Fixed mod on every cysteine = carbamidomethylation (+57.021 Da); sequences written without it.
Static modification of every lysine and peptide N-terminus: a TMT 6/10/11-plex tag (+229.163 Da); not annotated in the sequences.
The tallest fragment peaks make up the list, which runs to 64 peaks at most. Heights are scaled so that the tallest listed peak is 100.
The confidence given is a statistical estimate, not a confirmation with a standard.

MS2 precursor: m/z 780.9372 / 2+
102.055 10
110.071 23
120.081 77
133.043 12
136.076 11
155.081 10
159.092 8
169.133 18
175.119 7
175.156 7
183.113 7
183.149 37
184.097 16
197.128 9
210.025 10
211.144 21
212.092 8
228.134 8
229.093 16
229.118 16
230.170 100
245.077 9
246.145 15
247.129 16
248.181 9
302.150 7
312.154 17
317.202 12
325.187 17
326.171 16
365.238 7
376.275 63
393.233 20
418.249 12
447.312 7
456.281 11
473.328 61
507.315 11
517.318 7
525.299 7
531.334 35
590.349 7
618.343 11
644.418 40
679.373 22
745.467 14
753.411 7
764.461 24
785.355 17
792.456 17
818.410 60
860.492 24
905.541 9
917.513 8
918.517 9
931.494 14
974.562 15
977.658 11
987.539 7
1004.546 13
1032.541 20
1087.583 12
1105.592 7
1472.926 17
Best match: STLITDGSTPINL, secure, 99%
Modified residues: only the fixed ones
Monoisotopic mass: 1559.8609 Da
Intensity explained: 28%
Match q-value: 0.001
Protein: Major vault protein (MVP, Q14764)
Location: 829-841
Taxon: Homo sapiens
Specificity: one end was not made by the enzyme
Peak assignments:
102.055 10 unknown
110.071 23 unknown
120.081 77 unknown
133.043 12 unknown
136.076 11 unknown
155.081 10 unknown
159.092 8 unknown
169.133 18 unknown
175.119 7 unknown
175.156 7 unknown
183.113 7 unknown
183.149 37 unknown
184.097 16 unknown
197.128 9 unknown
210.025 10 unknown
211.144 21 unknown
212.092 8 unknown
228.134 8 y(2)-H2O
229.093 16 unknown
229.118 16 y(2)-NH3
230.170 100 whole tag
245.077 9 unknown
246.145 15 y(2)
247.129 16 unknown
248.181 9 unknown
302.150 7 unknown
312.154 17 unknown
317.202 12 b(1)
325.187 17 unknown
326.171 16 unknown
365.238 7 unknown
376.275 63 unknown
393.233 20 unknown
418.249 12 b(2)
447.312 7 unknown
456.281 11 y(4)
473.328 61 unknown
507.315 11 unknown
517.318 7 unknown
525.299 7 unknown
531.334 35 b(3)
590.349 7 unknown
618.343 11 unknown
644.418 40 b(4)
679.373 22 unknown
745.467 14 b(5)
753.411 7 unknown
764.461 24 unknown
785.355 17 unknown
792.456 17 unknown
818.410 60 unknown
860.492 24 b(6)
905.541 9 unknown
917.513 8 b(7)
918.517 9 unknown
931.494 14 unknown
974.562 15 unknown
977.658 11 unknown
987.539 7 unknown
1004.546 13 b(8)
1032.541 20 unknown
1087.583 12 b(9)-H2O
1105.592 7 b(9)
1472.926 17 unknown

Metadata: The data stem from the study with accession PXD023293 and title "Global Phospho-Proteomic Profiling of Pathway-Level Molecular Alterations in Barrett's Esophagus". The specimen is from Homo sapiens. Enzymatic digestion was performed using trypsin. The instrument in this experiment was Q Exactive HF-X. Note that fragments of known charge are reported as if singly charged.